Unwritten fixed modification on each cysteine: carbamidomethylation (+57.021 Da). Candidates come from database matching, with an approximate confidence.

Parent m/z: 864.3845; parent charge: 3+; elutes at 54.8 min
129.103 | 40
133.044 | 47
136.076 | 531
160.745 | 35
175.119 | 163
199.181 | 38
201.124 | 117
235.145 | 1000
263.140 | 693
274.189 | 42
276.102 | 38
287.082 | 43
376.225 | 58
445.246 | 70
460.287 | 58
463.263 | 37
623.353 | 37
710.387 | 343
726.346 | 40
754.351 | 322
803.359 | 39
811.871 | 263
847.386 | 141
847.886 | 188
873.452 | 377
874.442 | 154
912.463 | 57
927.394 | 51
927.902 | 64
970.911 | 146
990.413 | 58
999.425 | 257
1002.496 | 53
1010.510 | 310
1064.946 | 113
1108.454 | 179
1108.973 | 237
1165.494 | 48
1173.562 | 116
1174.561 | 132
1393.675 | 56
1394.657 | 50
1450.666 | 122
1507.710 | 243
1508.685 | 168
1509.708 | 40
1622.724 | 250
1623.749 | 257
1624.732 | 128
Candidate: YVISMGSCAN(deam)GGGYYHYSYSVVR, almost certain
Mods: deamidation on N10 | Formula: C115H163N29O36S2 | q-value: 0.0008 | Stretches of unproven order: Y1-V2, G13-Y14, S20-V21
Annotated peaks: 133.044 imm C(cam); 136.076 imm Y; 175.119 y1; 201.124 internal IS; 235.145 a2; 263.140 b2; 274.189 y2; 276.102 internal SMG; 376.225 b3; 445.246 b4-H2O; 460.287 y4; 463.263 b4; 623.353 y5; 710.387 y6; 754.351 y13(2+); 803.359 y14-NH3(2+); 811.871 y14(2+); 847.386 y15(2+); 847.886 y15(2+) iso1; 873.452 y7; 927.394 y16(2+); 927.902 y16(2+) iso1; 970.911 y17(2+); 990.413 y18-H2O(2+); 999.425 y18(2+); 1010.510 y8; 1064.946 y19(2+); 1108.454 y20(2+); 1173.562 y9; 1174.561 y9 iso1; 1393.675 y11; 1450.666 y12; 1507.710 y13; 1622.724 y14

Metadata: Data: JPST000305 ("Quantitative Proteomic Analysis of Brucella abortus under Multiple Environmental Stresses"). Sample organism: Brucella abortus. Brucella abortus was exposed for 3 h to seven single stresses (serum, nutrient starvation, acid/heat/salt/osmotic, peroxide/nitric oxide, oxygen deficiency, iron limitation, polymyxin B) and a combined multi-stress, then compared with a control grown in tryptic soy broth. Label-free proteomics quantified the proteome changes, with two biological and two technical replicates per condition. Recorded for this sample: strain: 104-M; material: cells. Digested with trypsin. Spectra were acquired on Q Exactive.